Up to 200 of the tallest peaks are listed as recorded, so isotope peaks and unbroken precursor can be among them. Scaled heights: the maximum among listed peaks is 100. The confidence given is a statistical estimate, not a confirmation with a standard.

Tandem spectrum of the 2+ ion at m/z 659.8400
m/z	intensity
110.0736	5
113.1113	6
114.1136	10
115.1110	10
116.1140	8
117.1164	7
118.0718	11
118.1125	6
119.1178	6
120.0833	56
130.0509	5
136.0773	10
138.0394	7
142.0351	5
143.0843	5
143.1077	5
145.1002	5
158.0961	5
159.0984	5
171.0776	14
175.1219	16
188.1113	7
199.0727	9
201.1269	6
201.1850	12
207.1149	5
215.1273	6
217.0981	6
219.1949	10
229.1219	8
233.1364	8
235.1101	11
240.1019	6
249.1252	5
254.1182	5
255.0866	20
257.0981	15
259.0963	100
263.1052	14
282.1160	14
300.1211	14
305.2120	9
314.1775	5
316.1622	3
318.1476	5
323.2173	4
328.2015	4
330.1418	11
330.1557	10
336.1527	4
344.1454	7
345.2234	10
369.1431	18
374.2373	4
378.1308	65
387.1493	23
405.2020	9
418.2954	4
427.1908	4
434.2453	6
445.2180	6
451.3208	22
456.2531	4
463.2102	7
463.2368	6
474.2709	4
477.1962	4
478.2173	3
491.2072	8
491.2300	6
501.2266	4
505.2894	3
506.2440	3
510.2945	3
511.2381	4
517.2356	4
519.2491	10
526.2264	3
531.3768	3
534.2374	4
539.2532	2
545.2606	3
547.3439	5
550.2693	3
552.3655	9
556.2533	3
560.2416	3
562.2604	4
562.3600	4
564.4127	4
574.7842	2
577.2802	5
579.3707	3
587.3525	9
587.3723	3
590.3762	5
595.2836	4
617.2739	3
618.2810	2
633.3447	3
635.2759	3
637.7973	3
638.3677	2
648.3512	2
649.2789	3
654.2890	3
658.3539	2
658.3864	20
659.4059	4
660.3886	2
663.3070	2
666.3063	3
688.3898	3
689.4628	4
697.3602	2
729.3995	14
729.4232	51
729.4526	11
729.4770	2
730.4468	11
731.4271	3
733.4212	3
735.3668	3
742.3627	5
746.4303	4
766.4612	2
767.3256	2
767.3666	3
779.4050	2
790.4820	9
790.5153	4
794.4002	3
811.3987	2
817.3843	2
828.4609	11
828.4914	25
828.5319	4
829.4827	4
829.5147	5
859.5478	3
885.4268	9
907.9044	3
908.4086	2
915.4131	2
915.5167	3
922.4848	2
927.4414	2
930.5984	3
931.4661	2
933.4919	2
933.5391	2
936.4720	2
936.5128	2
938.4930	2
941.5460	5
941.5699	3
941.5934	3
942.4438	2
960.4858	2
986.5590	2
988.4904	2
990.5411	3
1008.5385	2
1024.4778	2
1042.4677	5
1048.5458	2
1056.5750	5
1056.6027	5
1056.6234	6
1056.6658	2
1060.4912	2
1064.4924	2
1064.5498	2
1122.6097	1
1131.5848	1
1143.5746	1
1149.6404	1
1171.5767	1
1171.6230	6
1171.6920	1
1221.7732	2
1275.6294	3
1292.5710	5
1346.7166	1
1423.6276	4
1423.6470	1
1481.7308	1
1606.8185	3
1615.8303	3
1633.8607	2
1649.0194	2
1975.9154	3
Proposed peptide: FDDLVAAIEAVR
Match confidence: almost certain, 99%
Elemental formula: C59H95N15O19
Mass error: -20.8 ppm
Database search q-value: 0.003
Precursor neutral mass: 1317.665 Da
Ions assigned: 378.1308: b3; 729.4232: y7; 828.4914: y8; 175.1219: y1; 263.1052: b2; 235.1101: a2; 115.1110: tag reporter; 114.1136: tag reporter; 345.2234: y3; 587.3525: y5; 116.1140: tag reporter; 491.2072: b4; 344.1454: int. DDL; 117.1164: tag reporter; 118.1125: tag reporter; 1171.6230: y11; 119.1178: tag reporter; 113.1113: tag reporter; 1056.6027: y10; 456.2531: y4-H2O; 474.2709: y4; 328.2015: y3-NH3; 941.5699: y9

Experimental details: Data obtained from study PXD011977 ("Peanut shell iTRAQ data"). The sample was prepared from Arachis hypogaea. Recorded for this sample: run type: fraction series; material: shell; extract: high-pH reversed-phase peptide fraction; itraq channels: mixed treatment conditions. Protease for the digest: trypsin. The instrument used was TripleTOF 5600.